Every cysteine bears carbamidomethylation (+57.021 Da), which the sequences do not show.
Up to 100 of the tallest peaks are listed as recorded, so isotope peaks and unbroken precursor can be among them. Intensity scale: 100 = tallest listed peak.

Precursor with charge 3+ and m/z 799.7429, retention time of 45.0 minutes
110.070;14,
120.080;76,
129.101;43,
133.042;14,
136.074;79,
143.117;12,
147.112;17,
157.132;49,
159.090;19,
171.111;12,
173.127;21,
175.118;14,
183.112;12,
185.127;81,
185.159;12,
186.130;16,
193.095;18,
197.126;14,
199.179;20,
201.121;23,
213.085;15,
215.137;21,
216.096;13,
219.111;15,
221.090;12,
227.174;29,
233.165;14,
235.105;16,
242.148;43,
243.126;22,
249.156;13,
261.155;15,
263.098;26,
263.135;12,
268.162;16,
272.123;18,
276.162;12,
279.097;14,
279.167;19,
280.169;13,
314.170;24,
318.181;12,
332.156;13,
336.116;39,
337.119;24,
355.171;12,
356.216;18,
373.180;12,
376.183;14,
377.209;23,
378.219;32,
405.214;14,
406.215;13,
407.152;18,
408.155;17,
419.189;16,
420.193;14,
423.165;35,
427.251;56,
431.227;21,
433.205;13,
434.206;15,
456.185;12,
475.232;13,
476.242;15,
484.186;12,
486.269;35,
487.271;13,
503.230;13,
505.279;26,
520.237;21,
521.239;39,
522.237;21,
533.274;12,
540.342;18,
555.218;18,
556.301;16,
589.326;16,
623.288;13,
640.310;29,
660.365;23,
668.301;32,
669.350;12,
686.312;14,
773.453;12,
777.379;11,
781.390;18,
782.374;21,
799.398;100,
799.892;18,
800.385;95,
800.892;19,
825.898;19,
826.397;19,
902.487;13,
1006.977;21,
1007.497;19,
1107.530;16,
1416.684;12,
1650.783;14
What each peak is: 175.118 y1 +R, 276.162 y2 +T, 476.242 y4 +AE, 589.326 y5 +L, 660.365 y6 +A, 773.453 y7 +I, 902.487 y8 +E, 1416.684 y13, 777.379 y14 2+ +H, 1650.783 y15 +P, 825.898 y15 2+, 1006.977 y18 2+ +TNF, 185.127 b2 +IA, 378.219 y7-H2O 2+, 268.162 b3-H2O, 157.132 a2, 314.170 internal-EIA, 356.216 internal-IEI, 427.251 internal-IEIA, 110.070 immonium H, 120.080 immonium F, 186.130 b2 iso1, 826.397 y15 2+ iso1
Likeliest peptide: IATVTNFPHGNDDIEIALAETR, 99%
Modified residues: none
Elemental formula: C104H165N29O36
Precursor error: +4.0 ppm
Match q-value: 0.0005
Neutral mass: 2396.207 Da

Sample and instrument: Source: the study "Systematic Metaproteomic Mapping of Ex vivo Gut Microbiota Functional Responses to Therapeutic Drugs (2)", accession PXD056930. Experimental condition: organism: human gut metagenome; material: feces (ex vivo cultured gut microbiota). Proteins were subjected to digestion with trypsin. MS/MS on Orbitrap Exploris 480, fragmentation by HCD.